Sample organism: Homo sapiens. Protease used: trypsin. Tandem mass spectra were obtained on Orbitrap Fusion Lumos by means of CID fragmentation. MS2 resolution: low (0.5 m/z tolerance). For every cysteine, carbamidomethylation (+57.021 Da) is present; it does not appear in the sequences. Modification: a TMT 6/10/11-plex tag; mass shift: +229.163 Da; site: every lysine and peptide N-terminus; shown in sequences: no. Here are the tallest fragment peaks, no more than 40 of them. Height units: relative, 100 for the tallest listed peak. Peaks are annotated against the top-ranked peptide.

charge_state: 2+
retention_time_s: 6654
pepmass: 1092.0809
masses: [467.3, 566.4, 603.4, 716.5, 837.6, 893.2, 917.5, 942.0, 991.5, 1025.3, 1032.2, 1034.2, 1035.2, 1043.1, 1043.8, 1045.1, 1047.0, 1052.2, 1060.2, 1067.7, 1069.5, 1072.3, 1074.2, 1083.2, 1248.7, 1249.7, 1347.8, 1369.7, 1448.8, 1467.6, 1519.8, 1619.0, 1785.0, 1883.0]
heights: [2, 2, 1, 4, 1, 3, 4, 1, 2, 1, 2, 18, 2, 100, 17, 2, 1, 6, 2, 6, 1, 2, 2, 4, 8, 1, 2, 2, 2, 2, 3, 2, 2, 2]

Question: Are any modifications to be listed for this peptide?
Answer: Yes, it bears phosphorylation on S3.

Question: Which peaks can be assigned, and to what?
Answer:
467.3 → b3-H3PO4
566.4 → b4-H3PO4
603.4 → y3
716.5 → y4
837.6 → b7-H3PO4
893.2 → y15-H3PO4²⁺
917.5 → b7-H2O
991.5 → y6
1043.1 → precursor-H3PO4²⁺
1083.2 → precursor-H2O²⁺
1248.7 → y9
1249.7 → y9 iso1
1369.7 → b12-H3PO4
1448.8 → y11
1467.6 → b12
1519.8 → y12
1619.0 → y13
1785.0 → y15-H3PO4

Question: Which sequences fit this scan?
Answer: APS[Phospho]VATVGSICDLNLK (confidence 0.99)

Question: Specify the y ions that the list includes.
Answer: y3, y4, y6, y9, y11, y12 and y13.

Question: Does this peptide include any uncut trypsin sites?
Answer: There are none.

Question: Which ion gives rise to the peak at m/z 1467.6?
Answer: The peak at m/z 1467.6 comes from b12, that is, the first 12 residues (APSVATVGSICD), charge 1+.

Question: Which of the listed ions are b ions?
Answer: b12.